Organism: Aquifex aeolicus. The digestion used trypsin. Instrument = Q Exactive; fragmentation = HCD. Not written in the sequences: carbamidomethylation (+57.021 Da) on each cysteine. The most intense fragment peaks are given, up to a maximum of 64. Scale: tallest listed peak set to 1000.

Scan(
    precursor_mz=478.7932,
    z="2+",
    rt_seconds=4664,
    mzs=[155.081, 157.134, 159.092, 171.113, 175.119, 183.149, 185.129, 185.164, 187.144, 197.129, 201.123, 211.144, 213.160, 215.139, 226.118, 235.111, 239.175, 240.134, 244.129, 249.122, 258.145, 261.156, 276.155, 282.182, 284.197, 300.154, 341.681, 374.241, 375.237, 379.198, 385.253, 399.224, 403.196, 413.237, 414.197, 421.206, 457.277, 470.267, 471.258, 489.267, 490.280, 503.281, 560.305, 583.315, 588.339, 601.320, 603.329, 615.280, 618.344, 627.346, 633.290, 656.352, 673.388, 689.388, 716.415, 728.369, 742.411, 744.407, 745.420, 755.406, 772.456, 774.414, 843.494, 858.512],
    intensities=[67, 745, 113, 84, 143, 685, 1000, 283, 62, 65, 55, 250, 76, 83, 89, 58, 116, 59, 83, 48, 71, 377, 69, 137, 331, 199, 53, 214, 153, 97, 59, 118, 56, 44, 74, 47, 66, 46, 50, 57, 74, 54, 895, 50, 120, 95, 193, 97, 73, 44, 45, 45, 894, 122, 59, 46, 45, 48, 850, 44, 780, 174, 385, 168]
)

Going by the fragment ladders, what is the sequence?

Precursor m/z 478.7932 at 2+ works out to 955.572 Da neutral mass.

The y ladder begins at 19.018 (water plus a proton) and is read from the C-terminus:
y2 261.156: +242.138 = a gap, perhaps E + L/I, or K + N
y3 374.241: +113.085 = L/I
y4 503.281: +129.040 = E
y5 560.305: +57.024 = G
y6 673.388: +113.083 = L/I
y7 772.456: +99.068 = V
y8 843.494: +71.038 = A
Step from the final y ion to the whole peptide (MH+): 113.09 = L/I

In the b series, reading runs from the N-terminus and begins at a proton (1.007):
b2 185.129: +184.122 = a gap, perhaps A + L/I
b3 284.197: +99.068 = V

Together the steps give LAVLGEL(242.138 Da), with each open stretch written as its mass. L = Leu or Ile.

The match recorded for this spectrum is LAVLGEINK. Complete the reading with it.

NK accounts for the 242.138 gap (calc. 242.138).
Total: 955.570 Da calculated, 955.572 Da from the precursor.

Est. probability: 0.99
Peak identities: 261.156 is y2; 374.241 is y3; 503.281 is y4; 560.305 is y5; 673.388 is y6; 772.456 is y7; 843.494 is y8; 185.129 is b2; 284.197 is b3; 244.129 is y2-17; 157.134 is a2; 171.113 is int(AV); 185.164 is int(VL-28); 213.160 is int(VL); 300.154 is int(LGE); 399.224 is int(VLGE); 413.237 is int(LGEI); 414.197 is int(GEIN)